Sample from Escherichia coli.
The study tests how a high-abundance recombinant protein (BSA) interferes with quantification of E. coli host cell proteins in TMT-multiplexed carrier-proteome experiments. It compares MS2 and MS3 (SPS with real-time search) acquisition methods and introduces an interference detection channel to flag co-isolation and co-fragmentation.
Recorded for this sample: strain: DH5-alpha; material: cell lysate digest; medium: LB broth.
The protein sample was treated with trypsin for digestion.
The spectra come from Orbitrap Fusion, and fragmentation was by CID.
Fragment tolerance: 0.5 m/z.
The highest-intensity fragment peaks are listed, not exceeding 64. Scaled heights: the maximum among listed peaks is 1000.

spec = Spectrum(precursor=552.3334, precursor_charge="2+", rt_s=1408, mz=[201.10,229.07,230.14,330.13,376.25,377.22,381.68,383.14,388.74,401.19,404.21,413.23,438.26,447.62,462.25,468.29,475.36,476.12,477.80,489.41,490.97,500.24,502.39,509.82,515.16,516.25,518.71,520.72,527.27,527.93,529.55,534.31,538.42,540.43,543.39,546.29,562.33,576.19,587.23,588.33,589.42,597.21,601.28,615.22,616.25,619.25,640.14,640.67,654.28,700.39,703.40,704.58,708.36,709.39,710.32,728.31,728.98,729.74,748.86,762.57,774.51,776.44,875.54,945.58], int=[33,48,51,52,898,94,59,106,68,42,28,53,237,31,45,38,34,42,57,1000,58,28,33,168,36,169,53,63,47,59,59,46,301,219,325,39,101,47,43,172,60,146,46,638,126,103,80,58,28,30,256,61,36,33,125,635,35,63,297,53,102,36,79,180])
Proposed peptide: DITADVLK(+229.16)
Match confidence: 99%
PTMs: a TMT 6/10/11-plex tag on K8 | Chemical formula: C46[13C]4H87N10[15N]O16 | Calculated monoisotopic mass: 1102.6437 Da | Mass error: +7.8 ppm | Intensity explained: 65% | Protein: Chaperone protein Skp (skp, P0AEU9) | Protein positions: 151-158 | Taxon: Escherichia coli | Precursor neutral mass: 1102.652 Da | Residues the ladder does not order: D1-I2
Ions assigned: 201.10 is a2+ | 229.07 is b2+ | 330.13 is b3+ | 376.25 is y1+ | 377.22 is y1+ M+1 | 383.14 is b4-H2O+ | 401.19 is b4+ | 438.26 is y6++ | 489.41 is y2+ | 516.25 is b5+ | 543.39 is prec-H2O++ | 588.33 is y3+ | 589.42 is y3+ M+1 | 597.21 is b6-H2O+ | 615.22 is b6+ | 616.25 is b6+ M+1 | 700.39 is a7+ | 703.40 is y4+ | 704.58 is y4+ M+1 | 710.32 is b7-H2O+ | 728.31 is b7+ | 774.51 is y5+ | 875.54 is y6+